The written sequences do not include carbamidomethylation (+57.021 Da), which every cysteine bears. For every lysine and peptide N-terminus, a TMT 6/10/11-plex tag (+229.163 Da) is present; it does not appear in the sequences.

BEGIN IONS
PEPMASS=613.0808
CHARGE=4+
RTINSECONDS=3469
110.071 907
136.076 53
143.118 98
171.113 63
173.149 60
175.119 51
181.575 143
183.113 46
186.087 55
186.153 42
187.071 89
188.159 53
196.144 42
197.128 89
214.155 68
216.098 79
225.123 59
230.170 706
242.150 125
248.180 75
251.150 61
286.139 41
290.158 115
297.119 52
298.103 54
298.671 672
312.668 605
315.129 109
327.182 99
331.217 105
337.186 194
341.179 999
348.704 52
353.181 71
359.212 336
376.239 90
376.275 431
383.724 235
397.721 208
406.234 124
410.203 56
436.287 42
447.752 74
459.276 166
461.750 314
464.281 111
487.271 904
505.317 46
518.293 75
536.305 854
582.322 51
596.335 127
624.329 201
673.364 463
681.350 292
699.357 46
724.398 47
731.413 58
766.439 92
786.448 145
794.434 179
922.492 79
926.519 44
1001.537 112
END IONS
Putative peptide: EQHGLQLQGEVSQLHCK [very strong]
Calculated mass: 2448.2949 Da
Mass error: -0.3 ppm
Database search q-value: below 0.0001
Precursor neutral mass: 2448.294 Da
Interpreted peaks: y1 = 376.275, y2 = 536.305, y3 = 673.364, y3^2 = 337.186, y3^3 = 225.123, y4 = 786.448, y6 = 1001.537, b1 = 359.212, b2 = 487.271, b3 = 624.329, b3^2 = 312.668, b4 = 681.350, b4^2 = 341.179, b5 = 794.434, b5^2 = 397.721, b6 = 922.492, b6^2 = 461.750, b7^2 = 518.293, b8^2 = 582.322, y10-NH3^2 = 699.357, a1 = 331.217, a2 = 459.276, a3 = 596.335, a5 = 766.439, internal GL-CO = 143.118, internal GL = 171.113, internal QG = 186.087, internal GE = 187.071, internal LQ-CO = 214.155, internal SQ = 216.098, internal LQ = 242.150, internal LH = 251.150, internal GEV = 286.139, internal QGE-H2O = 297.119, internal QGE = 315.129, imm. H = 110.071, whole tag = 230.170

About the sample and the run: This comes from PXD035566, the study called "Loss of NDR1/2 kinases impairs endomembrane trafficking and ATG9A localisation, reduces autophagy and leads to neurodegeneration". The sample is from Mus musculus. Sample details: strain: C57BL/6J background; material: hippocampus; time: postnatal day 20; extract: total proteome (phospho-enrichment flow-through), high-pH reversed-phase fraction; tmt mix: 5 control and 5 Ndr1/2 double knockout hippocampi; fraction: high-pH fraction 4. The protease here was trypsin. Fragmentation by HCD; spectra measured on Orbitrap Eclipse.